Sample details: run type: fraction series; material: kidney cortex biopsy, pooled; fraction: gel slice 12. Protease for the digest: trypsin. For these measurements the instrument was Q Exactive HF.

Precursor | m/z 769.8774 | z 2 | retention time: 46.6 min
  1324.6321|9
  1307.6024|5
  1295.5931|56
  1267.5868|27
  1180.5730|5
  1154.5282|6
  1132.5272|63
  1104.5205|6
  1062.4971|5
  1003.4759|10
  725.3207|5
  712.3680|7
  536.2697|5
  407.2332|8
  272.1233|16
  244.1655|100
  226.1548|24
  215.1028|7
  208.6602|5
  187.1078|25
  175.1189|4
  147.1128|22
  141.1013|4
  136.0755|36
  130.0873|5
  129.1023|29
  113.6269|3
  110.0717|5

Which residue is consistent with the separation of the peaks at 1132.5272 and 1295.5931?
That is a gap of 163.0659, so it matches tyrosine (Y) (residue mass 163.0633).

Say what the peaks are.
147.11 (y1), 244.17 (y2), 407.23 (y3), 536.27 (y4), 1154.53 (y9), 1324.63 (y11), 712.37 (y12 2+), 215.10 (b2), 272.12 (b3), 1003.48 (b9), 1132.53 (b10), 1295.59 (b11), 129.10 (y1-H2O), 130.09 (y1-NH3), 226.15 (y2-H2O), 1307.60 (y11-NH3), 187.11 (a2), 1267.59 (a11), 136.08 (immonium Y)

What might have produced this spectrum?
DVGLADRFEEYPK, 99%

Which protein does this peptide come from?
N(6)-adenosine-methyltransferase non-catalytic subunit METTL14 (METTL14, Q9HCE5), residues 136 to 148.